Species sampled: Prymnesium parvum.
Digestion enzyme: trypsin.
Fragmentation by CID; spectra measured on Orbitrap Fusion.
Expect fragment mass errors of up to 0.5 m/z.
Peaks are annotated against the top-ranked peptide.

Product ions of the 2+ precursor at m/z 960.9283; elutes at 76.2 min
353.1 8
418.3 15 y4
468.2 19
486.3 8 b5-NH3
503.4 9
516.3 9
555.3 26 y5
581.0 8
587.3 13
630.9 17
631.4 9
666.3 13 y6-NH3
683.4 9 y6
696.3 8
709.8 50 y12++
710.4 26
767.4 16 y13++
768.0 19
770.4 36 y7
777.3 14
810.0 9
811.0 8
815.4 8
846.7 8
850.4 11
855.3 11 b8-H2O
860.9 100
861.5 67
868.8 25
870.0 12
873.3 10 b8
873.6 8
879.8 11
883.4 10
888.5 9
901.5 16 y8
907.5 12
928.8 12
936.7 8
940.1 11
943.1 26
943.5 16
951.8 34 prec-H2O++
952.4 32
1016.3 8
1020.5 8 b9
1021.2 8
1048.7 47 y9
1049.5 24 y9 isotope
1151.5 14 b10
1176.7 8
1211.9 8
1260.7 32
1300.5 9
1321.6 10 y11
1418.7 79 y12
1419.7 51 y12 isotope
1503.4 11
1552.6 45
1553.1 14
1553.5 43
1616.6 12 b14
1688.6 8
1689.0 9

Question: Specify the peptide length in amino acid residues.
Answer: 17 amino acid residues.

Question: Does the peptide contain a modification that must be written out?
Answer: Yes, record carbamidomethylation on C7.

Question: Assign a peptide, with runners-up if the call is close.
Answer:
1. ANSDDPC[Carbamidomethyl]LFMSQHLASK (very high)

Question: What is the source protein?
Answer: phosphopyruvate hydratase (AB1Y20_006690, A0AB34IZ43), residues 29 to 45.

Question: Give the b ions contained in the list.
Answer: b8, b9, b10 and b14.

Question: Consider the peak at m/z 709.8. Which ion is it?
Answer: mz=709.8; ion=y12++; description=the last 12 residues (PCLFMSQHLASK), charge 2+